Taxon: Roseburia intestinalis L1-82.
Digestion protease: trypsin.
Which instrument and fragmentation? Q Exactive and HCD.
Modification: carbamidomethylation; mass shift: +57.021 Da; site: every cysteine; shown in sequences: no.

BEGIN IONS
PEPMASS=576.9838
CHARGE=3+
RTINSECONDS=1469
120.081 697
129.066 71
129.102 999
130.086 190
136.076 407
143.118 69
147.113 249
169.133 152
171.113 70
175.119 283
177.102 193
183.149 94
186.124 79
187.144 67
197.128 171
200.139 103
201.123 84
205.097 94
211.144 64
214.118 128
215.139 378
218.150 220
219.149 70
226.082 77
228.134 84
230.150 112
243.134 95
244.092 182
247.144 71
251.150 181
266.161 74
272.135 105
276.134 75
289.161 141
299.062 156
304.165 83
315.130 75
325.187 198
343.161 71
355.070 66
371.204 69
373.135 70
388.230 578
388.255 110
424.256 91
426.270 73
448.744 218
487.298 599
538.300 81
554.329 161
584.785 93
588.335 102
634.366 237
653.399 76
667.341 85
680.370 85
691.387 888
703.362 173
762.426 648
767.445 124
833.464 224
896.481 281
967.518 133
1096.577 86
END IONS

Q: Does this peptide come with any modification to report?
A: Negative.

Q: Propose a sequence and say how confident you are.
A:
1) ELLHKYELDAEGIAK, 90%

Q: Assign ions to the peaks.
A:
y1-18: 129.102
y1-17: 130.086
immonium Y: 136.076
y1: 147.113
y2-18: 200.139
y2-17: 201.123
a2: 215.139
y2: 218.150
b2: 243.134
b4^2+: 247.144
y4: 388.255
y6: 588.335
y7: 703.362

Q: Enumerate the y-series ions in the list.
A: y1, y2, y4, y6 and y7.

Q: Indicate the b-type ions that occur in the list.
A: b2 and b4.

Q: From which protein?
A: 1-deoxy-D-xylulose-5-phosphate synthase (dxs_2, A0AAQ2Z6S1), residues 292 to 306; it is shared, with other genes numbering 1.

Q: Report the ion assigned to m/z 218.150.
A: m/z 218.150 is y2: the last 2 residues (AK), charge 1+.